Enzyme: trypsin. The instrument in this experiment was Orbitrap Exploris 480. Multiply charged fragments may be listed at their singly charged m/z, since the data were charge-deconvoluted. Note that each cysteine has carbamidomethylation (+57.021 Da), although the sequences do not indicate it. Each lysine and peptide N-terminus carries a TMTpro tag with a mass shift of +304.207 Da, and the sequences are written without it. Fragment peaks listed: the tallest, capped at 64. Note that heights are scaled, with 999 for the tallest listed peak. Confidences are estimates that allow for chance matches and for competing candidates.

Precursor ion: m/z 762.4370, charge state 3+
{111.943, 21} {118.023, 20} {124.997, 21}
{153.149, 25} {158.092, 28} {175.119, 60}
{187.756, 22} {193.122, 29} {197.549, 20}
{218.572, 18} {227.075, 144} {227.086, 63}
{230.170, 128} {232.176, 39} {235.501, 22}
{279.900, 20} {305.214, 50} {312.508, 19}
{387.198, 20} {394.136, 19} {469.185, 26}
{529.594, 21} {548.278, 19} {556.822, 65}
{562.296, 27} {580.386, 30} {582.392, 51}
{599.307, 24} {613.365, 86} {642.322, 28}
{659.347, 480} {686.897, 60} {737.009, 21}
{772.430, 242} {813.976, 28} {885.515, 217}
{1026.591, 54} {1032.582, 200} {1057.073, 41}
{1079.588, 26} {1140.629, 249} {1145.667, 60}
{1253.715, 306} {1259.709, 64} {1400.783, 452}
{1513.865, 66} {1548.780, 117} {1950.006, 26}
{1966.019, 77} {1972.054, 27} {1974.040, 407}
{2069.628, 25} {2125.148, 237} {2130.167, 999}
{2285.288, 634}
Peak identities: y(1) (175.119), y(5) (562.296), y(6) (659.347), y(7) (772.430), y(8) (885.515), y(9) (1032.582), y(10) (1145.667), y(11) (1259.709), y(13) (1548.780), b(3) (1026.591), b(4) (1140.629), b(5) (1253.715), b(6) (1400.783), b(7) (1513.865), b(8) 2+ (813.976), y(1)-NH3 (158.092), y(3)-NH3 (387.198), y(6)-NH3 (642.322), prec (2285.288), whole tag (305.214)
Peptide matches:
1. KCENLFILPASQTR, 0.99
Chemical formula: C89[13C]14H171N23[15N]4O28S; Mass error: +1.4 ppm; Explained intensity: 54%; Backbone bonds with an ion: 9 of 13; Measured neutral mass: 2284.289 Da; Order not shown by the fragments: C2-E3, A10-T13